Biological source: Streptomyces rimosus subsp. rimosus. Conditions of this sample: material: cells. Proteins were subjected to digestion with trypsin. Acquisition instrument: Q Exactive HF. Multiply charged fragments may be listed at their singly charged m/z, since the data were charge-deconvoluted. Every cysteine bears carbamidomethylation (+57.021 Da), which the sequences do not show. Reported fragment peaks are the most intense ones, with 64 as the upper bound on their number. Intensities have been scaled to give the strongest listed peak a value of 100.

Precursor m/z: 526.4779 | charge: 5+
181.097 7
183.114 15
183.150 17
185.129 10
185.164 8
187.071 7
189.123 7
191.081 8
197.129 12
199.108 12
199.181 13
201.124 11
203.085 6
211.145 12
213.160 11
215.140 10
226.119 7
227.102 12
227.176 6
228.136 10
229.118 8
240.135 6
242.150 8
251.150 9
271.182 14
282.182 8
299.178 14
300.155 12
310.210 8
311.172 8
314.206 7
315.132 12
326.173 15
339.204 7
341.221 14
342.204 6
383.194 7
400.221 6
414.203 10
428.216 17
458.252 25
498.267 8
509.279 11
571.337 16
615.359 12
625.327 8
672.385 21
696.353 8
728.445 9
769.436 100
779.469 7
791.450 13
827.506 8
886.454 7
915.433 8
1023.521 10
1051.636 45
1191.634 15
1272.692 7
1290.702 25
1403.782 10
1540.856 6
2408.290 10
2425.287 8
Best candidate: AMEGDKLTELHIVN[+0.9840]GLHPTLPWR
Confidence: very likely, 85%
Modified residues: deamidation on N14
Calculated mass: 2627.3530 Da
Mass error: +0.0 ppm
Intensity explained: 30%
Backbone bonds with an ion: 9 of 22
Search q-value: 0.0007
Protein match: Aminodeoxyfutalosine synthase (mqnE1, A0ABY3Z389)
Neutral mass: 2627.353 Da
Order not shown by the fragments: A1-M2, E3-L10, N14-H17, P21-R23
Matched peaks: 458.252 -> y(3), 571.337 -> y(4), 672.385 -> y(5), 769.436 -> y(6), 1191.634 -> y(10), 1290.702 -> y(11), 1403.782 -> y(12), 1540.856 -> y(13), 203.085 -> b(2), 1272.692 -> y(11)-H2O, 2408.290 -> y(21)-H2O